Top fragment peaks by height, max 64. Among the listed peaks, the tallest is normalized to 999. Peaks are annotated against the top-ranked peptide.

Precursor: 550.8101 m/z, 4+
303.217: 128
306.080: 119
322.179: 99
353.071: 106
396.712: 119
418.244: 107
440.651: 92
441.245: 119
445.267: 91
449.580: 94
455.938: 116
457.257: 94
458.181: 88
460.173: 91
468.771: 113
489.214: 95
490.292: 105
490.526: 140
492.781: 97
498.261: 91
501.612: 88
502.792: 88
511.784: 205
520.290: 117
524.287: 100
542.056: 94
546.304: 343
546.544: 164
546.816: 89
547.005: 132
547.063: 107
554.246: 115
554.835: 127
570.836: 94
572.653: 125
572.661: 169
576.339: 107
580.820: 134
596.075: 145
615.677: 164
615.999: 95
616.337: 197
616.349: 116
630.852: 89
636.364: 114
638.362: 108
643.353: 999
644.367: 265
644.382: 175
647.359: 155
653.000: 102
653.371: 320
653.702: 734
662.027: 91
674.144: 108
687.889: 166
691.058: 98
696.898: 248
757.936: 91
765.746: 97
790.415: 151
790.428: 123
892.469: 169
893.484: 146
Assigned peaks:
mz,ion
303.217,y2
418.244,y3
546.304,y4
643.353,y5
322.179,y5^2
790.415,y6
524.287,y9^2
580.820,y10^2
616.349,y11^2
572.653,y15^3
615.677,y16^3
653.371,y17^3
691.058,y18^3
511.784,b9-H2O^2
696.898,b13-H2O^2
546.544,precursor-NH3^4
653.702,y17^3 13C
Proposed sequence: EILEEARKAIGVTFPQDKR
Reliability: very high
PTMs: none; Chemical formula: C97H162N28O30; Precursor mass error: +4.6 ppm; Intensity explained: 43%; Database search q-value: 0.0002; Organism: Mus musculus; Precursor neutral mass: 2199.211 Da; Stretches of unproven order: E5-K8, G11-T13, K18-R19

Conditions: Sample from Mus musculus. The analysis was done without digesting the sample with a protease. Which instrument? timsTOF HT.